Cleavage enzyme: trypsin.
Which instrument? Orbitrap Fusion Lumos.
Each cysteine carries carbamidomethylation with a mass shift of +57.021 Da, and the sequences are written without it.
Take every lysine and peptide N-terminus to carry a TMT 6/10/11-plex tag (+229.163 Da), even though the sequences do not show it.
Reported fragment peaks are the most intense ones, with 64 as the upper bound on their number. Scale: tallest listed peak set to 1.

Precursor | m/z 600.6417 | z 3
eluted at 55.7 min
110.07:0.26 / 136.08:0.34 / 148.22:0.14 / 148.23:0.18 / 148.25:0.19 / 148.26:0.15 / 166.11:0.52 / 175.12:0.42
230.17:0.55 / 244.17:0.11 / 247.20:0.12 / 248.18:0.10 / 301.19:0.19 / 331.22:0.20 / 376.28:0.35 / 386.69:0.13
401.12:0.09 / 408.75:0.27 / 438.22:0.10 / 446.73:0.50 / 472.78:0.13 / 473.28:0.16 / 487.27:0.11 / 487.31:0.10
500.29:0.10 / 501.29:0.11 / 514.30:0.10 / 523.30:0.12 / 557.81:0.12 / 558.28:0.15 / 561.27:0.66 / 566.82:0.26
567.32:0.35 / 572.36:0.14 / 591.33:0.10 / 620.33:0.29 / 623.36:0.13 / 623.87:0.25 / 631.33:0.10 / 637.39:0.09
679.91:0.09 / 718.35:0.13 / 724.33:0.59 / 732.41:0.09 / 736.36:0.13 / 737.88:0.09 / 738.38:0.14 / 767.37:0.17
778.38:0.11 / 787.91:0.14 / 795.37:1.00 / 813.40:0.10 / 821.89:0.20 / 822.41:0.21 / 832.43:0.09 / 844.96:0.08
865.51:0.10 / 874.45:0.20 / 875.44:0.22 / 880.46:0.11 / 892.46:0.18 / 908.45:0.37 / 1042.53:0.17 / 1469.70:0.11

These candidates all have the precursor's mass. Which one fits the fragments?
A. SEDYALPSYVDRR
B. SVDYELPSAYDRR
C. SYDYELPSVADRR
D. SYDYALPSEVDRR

A
Matched b and y ions by option: 12 for A, 6 for B, 5 for C and 5 for D.

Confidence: 0.99
What each peak is:
imm Y 136.08
y2++ 166.11
y1 175.12
whole tag 230.17
y2 331.22
y7-NH3++ 438.22
y7++ 446.73
b3 561.27
y10++ 620.33
int(PSYVDR) 718.35
b4 724.33
a5 767.37
y6-NH3 778.38
b5 795.37
b12++ 813.40
y7-H2O 874.45
y7-NH3 875.44
a6 880.46
y7 892.46
b6 908.45
b11 1469.70